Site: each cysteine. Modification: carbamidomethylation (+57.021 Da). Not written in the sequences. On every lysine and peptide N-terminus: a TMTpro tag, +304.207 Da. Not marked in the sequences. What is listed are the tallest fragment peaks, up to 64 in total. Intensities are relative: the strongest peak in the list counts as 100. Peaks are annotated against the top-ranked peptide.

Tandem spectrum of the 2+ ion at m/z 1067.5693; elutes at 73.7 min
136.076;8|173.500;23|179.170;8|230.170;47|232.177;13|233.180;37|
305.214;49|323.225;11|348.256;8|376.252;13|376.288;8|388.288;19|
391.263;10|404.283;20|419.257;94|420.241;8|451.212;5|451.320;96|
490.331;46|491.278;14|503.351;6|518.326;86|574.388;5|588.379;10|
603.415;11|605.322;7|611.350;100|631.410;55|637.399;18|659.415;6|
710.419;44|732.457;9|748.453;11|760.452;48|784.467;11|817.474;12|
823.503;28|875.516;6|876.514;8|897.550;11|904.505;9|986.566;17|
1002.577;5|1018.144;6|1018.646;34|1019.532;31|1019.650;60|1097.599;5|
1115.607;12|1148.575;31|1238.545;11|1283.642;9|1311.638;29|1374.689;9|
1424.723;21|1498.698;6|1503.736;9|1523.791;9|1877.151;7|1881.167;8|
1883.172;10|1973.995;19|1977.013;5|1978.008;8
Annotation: 136.076 imm(Y), 305.214 tag ion, 391.263 a_1, 419.257 b_1, 451.320 y_1, 490.331 a_2, 518.326 b_2, 603.415 a_3, 611.350 y_2, 631.410 b_3, 710.419 y_3, 732.457 a_4, 760.452 b_4, 817.474 b_5, 823.503 y_4, 876.514 a_6, 904.505 b_6, 986.566 y_5, 1019.532 b_7, 1097.599 y_6-H2O, 1115.607 y_6, 1148.575 b_8, 1283.642 a_9, 1311.638 b_9, 1374.689 y_9, 1424.723 b_10, 1503.736 y_10, 1523.791 b_11
Suggested sequence: NVLEGSDEYLVCK (99%)
Modifications: only the fixed ones
Formula: C81[13C]14H154N18[15N]4O30S
Error: -1.5 ppm
Bond coverage: 12 of 12
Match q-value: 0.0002
Measured neutral mass: 2133.124 Da
Stretches of unproven order: none

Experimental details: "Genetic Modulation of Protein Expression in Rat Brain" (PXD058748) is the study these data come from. Sample from Rattus norvegicus. Conditions of this sample: material: whole brain. Proteolysis: trypsin. Fragmentation by HCD; spectra measured on Orbitrap Fusion.